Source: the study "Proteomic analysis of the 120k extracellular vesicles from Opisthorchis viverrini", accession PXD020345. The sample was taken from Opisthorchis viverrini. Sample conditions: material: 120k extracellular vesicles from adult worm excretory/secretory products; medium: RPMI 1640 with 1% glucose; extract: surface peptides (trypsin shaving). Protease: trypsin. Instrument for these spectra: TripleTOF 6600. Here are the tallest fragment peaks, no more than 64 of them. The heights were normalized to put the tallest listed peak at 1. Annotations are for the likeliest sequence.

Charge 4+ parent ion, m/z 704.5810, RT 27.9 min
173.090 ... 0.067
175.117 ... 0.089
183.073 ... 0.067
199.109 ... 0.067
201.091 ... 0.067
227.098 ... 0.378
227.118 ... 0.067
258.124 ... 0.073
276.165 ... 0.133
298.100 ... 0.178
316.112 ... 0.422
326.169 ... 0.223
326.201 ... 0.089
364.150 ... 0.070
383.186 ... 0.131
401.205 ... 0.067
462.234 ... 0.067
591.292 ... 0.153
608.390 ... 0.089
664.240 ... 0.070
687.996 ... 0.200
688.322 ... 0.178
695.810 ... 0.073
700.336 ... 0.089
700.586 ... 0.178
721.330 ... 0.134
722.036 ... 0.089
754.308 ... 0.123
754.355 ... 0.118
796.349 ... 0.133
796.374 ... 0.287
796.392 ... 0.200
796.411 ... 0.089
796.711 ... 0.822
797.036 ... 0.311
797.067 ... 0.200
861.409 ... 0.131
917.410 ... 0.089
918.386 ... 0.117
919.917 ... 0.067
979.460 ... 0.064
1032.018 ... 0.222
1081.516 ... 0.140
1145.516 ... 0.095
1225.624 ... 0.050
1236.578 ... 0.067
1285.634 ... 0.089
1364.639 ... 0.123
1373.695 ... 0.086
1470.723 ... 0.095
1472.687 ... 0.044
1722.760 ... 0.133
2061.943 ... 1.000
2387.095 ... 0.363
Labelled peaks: 175.12 is y(1) +R, 276.17 is y(2) +T, 591.29 is y(4) +WE, 917.41 is y(6) +YY, 861.41 is y(13)²⁺, 1145.52 is y(18)²⁺, 2387.10 is y(19) +P, 796.37 is y(19)³⁺, 201.09 is b(2) +EA, 316.11 is b(3) +D, 754.36 is b(7), 2061.94 is b(18), 688.00 is b(18)³⁺, 183.07 is b(2)-H2O, 298.10 is b(3)-H2O, 173.09 is a(2), 700.34 is parent-NH3⁴⁺, 326.17 is internal DIP, 700.59 is parent-NH3⁴⁺ M+1
Candidate: EADIPEVPKDDRPAMPHYYWETR
Match confidence: 0.99
Not ruled out: none
Modifications: none | Chemical formula: C126H183N33O39S | Theoretical neutral mass: 2814.3072 Da | Organism: Opisthorchis viverrini | Measured neutral mass: 2814.295 Da | Stretches of unproven order: E1-A2, E6-V7, P8-D10, D11-H17, W20-E21